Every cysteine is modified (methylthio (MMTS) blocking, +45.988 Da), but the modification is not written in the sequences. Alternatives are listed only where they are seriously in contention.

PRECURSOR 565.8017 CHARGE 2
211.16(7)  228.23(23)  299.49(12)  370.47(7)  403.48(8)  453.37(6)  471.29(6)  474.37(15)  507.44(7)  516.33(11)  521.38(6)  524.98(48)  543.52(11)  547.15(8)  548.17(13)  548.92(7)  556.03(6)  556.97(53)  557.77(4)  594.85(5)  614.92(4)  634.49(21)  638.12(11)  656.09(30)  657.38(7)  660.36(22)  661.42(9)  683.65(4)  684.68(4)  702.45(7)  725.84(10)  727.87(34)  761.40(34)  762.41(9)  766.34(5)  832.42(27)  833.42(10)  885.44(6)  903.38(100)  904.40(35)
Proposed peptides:
1. VQAATWALDR: near certain
Modified residues: none
Elemental formula: C50H79N15O15
Calculated mass: 1129.5880 Da
Mass error: +0.7 ppm
Cleavages seen: 7 of 9
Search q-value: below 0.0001
Protein match: Delta-1-pyrroline-5-carboxylate synthase (BEMITA_LOCUS339, A0A9N9ZZY5)
Position in protein: 326-335
Protein's organism: Bemisia tabaci
Precursor neutral mass: 1129.589 Da
Labelled peaks:
211.16(7)[b2-17]  228.23(23)[b2]  299.49(12)[b3]  370.47(7)[b4]  403.48(8)[y3]  453.37(6)[b5-18]  471.29(6)[b5]  474.37(15)[y4]  507.44(7)[?]  516.33(11)[y9(2+)]  521.38(6)[?]  524.98(48)[?]  543.52(11)[?]  547.15(8)[?]  548.17(13)[?]  548.92(7)[?]  556.03(6)[?]  556.97(53)[precursor-18(2+)]  557.77(4)[?]  594.85(5)[?]  614.92(4)[?]  634.49(21)[?]  638.12(11)[?]  656.09(30)[?]  657.38(7)[b6]  660.36(22)[y5]  661.42(9)[y5+i]  683.65(4)[?]  684.68(4)[?]  702.45(7)[?]  725.84(10)[?]  727.87(34)[?]  761.40(34)[y6]  762.41(9)[y6+i]  766.34(5)[?]  832.42(27)[y7]  833.42(10)[y7+i]  885.44(6)[y8-18]  903.38(100)[y8]  904.40(35)[y8+i]

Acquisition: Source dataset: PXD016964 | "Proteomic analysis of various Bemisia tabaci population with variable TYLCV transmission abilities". In terms of species, the sample is from Bemisia tabaci. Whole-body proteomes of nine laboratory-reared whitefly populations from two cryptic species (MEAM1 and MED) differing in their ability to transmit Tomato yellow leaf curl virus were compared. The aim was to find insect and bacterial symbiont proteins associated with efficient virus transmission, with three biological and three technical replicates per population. Sample conditions: material: whole adult insects; medium: cotton seedlings. enzyme=trypsin. Run on LTQ Orbitrap Velos. MS2 resolution: low (0.5 m/z tolerance).